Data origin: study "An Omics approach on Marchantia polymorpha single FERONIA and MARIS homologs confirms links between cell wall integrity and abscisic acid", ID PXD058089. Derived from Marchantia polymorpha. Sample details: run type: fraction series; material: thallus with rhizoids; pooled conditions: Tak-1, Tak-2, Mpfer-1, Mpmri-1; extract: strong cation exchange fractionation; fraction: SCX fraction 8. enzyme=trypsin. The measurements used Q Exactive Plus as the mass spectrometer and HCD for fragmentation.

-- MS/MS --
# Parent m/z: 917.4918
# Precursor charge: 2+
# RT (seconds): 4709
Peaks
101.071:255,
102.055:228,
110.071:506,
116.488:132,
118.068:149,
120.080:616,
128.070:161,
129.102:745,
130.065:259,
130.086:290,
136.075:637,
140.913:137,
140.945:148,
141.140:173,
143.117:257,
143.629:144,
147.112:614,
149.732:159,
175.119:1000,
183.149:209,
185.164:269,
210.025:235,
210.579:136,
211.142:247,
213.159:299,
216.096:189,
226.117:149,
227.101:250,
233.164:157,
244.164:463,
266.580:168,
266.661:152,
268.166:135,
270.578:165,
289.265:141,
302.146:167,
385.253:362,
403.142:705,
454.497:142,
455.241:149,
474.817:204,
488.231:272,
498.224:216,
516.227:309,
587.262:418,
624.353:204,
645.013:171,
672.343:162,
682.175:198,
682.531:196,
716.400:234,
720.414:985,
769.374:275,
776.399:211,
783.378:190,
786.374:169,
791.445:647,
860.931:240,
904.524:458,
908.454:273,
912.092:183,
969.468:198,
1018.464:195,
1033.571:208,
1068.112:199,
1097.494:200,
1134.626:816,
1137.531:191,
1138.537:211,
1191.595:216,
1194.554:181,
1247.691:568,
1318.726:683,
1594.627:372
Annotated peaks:
- 175.119: y1
- 385.253: y3
- 720.414: y6
- 791.445: y7
- 904.524: y8
- 1033.571: y9
- 1134.626: y10
- 1247.691: y11
- 624.353: y11++
- 1318.726: y12
- 716.400: y13++
- 403.142: b4
- 516.227: b5
- 587.262: b6
- 498.224: b5-H2O
- 783.378: b8-H2O
- 488.231: a5
- 102.055: imm E
- 110.071: imm H
Likeliest peptide: SAQ(+0.98)DIALTELAPTHPIR
Confidence: very likely, 90%
Calculated monoisotopic mass: 1832.9632 Da; Protein match: 14-3-3 domain-containing protein (AXG93_1130s1190, A0A176VJA6)